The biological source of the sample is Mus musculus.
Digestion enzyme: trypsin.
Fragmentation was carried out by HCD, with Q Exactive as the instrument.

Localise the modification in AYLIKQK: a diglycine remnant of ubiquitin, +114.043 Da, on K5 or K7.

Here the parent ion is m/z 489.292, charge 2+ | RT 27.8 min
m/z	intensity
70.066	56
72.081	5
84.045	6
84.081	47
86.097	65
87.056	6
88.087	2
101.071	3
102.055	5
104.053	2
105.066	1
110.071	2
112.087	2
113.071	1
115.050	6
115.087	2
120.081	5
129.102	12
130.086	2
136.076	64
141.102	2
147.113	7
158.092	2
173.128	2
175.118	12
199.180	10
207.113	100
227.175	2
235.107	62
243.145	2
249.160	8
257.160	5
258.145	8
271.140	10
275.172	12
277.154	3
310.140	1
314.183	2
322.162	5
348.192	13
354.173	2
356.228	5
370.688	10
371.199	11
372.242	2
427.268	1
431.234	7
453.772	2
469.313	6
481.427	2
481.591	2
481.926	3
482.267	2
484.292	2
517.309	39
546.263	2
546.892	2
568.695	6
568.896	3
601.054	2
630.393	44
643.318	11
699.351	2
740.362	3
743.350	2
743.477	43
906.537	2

So it is K5: AYLIK(gg)QK. y1 at 147.113 and y2 at 275.172: consistent with K5, not with K7.

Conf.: very strong
Fragment assignments: 84.045 (immonium Q-NH3), 84.081 (immonium K-NH3), 86.097 (immonium L/I), 101.071 (immonium Q), 129.102 (y1-H2O), 130.086 (y1-NH3), 136.076 (immonium Y), 147.113 (y1), 199.180 (int LI-CO), 207.113 (a2), 227.175 (int LI), 235.107 (b2), 249.160 (int YL-CO), 257.160 (y2-H2O), 258.145 (y2-NH3), 275.172 (y2), 277.154 (int YL), 348.192 (b3), 356.228 (int IK(gg)), 372.242 (y5²⁺), 453.772 (y6²⁺), 469.313 (int LIK(gg)), 517.309 (y3), 630.393 (y4), 743.477 (y5), 906.537 (y6)